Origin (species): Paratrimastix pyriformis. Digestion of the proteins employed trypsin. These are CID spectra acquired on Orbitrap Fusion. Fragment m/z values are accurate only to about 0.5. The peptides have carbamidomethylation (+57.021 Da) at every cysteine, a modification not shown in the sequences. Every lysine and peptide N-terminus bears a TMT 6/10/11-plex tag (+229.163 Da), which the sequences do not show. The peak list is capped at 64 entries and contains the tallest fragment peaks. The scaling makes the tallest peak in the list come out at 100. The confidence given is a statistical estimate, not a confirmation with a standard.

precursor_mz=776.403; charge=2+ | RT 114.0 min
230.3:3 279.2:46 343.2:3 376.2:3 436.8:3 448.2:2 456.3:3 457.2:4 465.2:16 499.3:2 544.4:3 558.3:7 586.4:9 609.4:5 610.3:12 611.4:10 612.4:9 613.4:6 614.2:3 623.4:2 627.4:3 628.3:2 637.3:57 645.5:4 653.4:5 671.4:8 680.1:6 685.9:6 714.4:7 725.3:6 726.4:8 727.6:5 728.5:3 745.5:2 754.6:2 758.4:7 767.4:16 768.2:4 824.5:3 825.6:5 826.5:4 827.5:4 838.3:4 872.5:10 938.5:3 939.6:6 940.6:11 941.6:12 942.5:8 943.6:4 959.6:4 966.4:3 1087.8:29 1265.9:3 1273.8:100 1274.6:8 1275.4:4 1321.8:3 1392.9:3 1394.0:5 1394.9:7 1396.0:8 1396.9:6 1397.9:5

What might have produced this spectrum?
- AATIQGTSQWPY	99%

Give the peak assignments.
y2 +PY (279.2) | y3 +W (465.2) | y7 (838.3) | y8 +Q (966.4) | b4 (586.4) | b5 +Q (714.4) | b7 +GT (872.5) | b8 +S (959.6) | b9 +Q (1087.8) | b10 +W (1273.8) | y3-NH3 (448.2) | b8-H2O (941.6) | prec-H2O 2+ (767.4) | b10 M+1 (1274.6)

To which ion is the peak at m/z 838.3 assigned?
What appears at m/z 838.3 is y7, namely the last 7 residues (GTSQWPY), charge 1+.

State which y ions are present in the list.
y2, y3, y7 and y8.